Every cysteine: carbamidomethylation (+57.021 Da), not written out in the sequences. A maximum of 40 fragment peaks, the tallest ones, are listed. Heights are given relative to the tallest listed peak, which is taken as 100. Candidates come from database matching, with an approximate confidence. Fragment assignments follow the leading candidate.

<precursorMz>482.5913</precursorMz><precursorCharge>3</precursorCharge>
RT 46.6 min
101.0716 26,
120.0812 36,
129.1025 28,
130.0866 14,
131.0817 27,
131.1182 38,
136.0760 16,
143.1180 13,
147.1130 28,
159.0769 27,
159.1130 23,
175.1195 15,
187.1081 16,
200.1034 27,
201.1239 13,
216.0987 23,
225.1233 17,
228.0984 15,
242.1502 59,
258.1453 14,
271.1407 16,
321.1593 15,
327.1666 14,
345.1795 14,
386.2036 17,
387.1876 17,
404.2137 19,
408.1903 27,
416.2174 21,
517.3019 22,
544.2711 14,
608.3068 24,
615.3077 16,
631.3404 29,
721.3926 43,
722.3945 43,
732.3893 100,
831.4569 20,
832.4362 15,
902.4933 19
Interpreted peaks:
mz,ion
147.1130,y1 +K
404.2137,y3 +QE
517.3019,y4 +L
631.3404,y5 +N
732.3893,y6 +T
831.4569,y7 +V
902.4933,y8 +A
159.0769,b2 +AS
345.1795,b4 +SV
416.2174,b5 +A
544.2711,b6 +Q
615.3077,b7 +A
129.1025,y1-H2O
130.0866,y1-NH3
258.1453,y2-H2O
386.2036,y3-H2O
387.1876,y3-NH3
228.0984,b3-H2O
327.1666,b4-H2O
131.0817,a2
159.1130,SV-CO internal
187.1081,SV internal
200.1034,AQ internal
201.1239,VT internal
216.0987,TN internal
242.1502,LQ internal
271.1407,AQA internal
101.0716,imm Q
Possible identities:
1) ASSVAQAVTNLQEK [confident, 99%]
Mods: none | Molecular formula: C60H104N18O23 | Mass error: -0.1 ppm | Bonds covered: 10 of 13 | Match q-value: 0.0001 | From protein: ATP synthase subunit alpha, chloroplastic (atpA, D1J797) | Location: 201-214 | Species: Ectocarpus siliculosus | Neutral mass: 1444.752 Da | Order not shown by the fragments: A1-S2, S3-V4, Q12-E13

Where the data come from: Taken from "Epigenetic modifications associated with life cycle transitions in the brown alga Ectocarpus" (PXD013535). organism=Ectocarpus siliculosus. The sample: strain: Ec32; material: histones from isolated nuclei; extract: acid-extracted histones, SDS-PAGE gel band, protease digest. The enzyme used for digestion was trypsin. Instrument: Q Exactive HF-X, HCD.